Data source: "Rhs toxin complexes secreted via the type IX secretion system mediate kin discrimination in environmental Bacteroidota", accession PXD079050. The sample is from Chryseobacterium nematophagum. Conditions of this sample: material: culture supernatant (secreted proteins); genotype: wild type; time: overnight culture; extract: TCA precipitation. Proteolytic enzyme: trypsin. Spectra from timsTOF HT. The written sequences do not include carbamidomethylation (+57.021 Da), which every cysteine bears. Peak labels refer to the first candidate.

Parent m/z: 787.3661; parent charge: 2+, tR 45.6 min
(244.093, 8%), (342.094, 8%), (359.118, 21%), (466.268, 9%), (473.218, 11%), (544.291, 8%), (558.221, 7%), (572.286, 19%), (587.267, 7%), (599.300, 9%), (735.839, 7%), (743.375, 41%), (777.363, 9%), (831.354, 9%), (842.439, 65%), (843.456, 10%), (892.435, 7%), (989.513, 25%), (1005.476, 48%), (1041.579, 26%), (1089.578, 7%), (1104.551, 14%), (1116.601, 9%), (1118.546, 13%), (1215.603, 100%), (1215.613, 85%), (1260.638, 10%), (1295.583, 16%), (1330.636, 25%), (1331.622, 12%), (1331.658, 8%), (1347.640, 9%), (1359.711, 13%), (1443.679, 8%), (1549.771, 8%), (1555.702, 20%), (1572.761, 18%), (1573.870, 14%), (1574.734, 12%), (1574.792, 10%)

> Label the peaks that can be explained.
244.093 is b2, 342.094 is b3-NH3, 359.118 is b3, 466.268 is y4, 599.300 is y10-H2O++, 743.375 is y6, 831.354 is b7, 842.439 is y7, 989.513 is y8, 1118.546 is y9, 1215.603 is y10, 1330.636 is y11

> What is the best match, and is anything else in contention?
NEDPQ(+0.98)FVNYFTAK (confident, 99%)

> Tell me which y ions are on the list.
y4, y6, y7, y8, y9, y10 and y11.

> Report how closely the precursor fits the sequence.
The error is +5.1 ppm, given a calculated m/z of 787.3621.

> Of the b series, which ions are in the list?
b2, b3 and b7.

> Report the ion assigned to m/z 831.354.
m/z 831.354 is labelled b7, which refers to the first 7 residues (NEDPQFV), charge 1+.